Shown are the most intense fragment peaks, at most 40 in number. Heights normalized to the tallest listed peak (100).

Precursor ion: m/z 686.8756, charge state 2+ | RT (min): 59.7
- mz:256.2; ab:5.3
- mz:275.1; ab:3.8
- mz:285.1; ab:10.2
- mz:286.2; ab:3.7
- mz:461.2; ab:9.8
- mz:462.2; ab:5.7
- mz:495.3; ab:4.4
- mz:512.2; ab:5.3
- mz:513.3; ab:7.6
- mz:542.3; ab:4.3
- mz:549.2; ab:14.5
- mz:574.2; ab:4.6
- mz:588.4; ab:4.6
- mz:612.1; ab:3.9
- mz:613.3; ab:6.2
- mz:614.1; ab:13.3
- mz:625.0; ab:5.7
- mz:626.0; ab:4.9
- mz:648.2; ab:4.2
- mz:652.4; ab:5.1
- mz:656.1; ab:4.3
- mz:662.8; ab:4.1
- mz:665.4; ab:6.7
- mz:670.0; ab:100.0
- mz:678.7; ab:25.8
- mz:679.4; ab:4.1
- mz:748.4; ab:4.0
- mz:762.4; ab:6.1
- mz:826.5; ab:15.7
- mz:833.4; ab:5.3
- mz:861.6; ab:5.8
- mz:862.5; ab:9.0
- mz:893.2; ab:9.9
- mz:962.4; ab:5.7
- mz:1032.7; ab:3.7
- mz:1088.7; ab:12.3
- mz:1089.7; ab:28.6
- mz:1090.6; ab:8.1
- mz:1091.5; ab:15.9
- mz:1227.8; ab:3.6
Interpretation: FHGGIIAQSMLAK
ID confidence: 0.99
Modified residues: none | Precursor mass error: +2.4 ppm | Explained intensity: 25% | Protein: Pyridine nucleotide-disulphide oxidoreductase (NWMN_1388, A0A0H3K8L5) | Protein's organism: Staphylococcus aureus | Precursor neutral mass: 1371.737 Da | Order taken from the database: G3-I5, A7-Q8, M10-A12
Ions assigned:
- mz:256.2; ab:5.3; label:unknown
- mz:275.1; ab:3.8; label:unknown
- mz:285.1; ab:10.2; label:b2
- mz:286.2; ab:3.7; label:unknown
- mz:461.2; ab:9.8; label:unknown
- mz:462.2; ab:5.7; label:y4
- mz:495.3; ab:4.4; label:unknown
- mz:512.2; ab:5.3; label:b5
- mz:513.3; ab:7.6; label:unknown
- mz:542.3; ab:4.3; label:unknown
- mz:549.2; ab:14.5; label:y5
- mz:574.2; ab:4.6; label:unknown
- mz:588.4; ab:4.6; label:unknown
- mz:612.1; ab:3.9; label:unknown
- mz:613.3; ab:6.2; label:y12^2+
- mz:614.1; ab:13.3; label:b12^2+
- mz:625.0; ab:5.7; label:unknown
- mz:626.0; ab:4.9; label:unknown
- mz:648.2; ab:4.2; label:unknown
- mz:652.4; ab:5.1; label:unknown
- mz:656.1; ab:4.3; label:unknown
- mz:662.8; ab:4.1; label:unknown
- mz:665.4; ab:6.7; label:unknown
- mz:670.0; ab:100.0; label:unknown
- mz:678.7; ab:25.8; label:precursor-NH3^2+
- mz:679.4; ab:4.1; label:unknown
- mz:748.4; ab:4.0; label:y7
- mz:762.4; ab:6.1; label:unknown
- mz:826.5; ab:15.7; label:unknown
- mz:833.4; ab:5.3; label:unknown
- mz:861.6; ab:5.8; label:y8
- mz:862.5; ab:9.0; label:unknown
- mz:893.2; ab:9.9; label:unknown
- mz:962.4; ab:5.7; label:unknown
- mz:1032.7; ab:3.7; label:unknown
- mz:1088.7; ab:12.3; label:y11
- mz:1089.7; ab:28.6; label:unknown
- mz:1090.6; ab:8.1; label:unknown
- mz:1091.5; ab:15.9; label:unknown
- mz:1227.8; ab:3.6; label:unknown

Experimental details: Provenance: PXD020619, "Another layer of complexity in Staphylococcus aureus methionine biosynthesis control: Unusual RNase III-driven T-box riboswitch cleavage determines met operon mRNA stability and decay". Organism(s): Staphylococcus aureus subsp. aureus str. Newman. Experimental condition: strain: Newman; material: cells; medium: chemically defined medium without methionine; treatment: methionine addition after methionine deprivation; dose: 10 mM methionine; time: 240 min after methionine addition; method: Orbitrap Elite, label-free. The digesting enzyme was trypsin. These are CID spectra. Expect fragment mass errors of up to 0.5 m/z.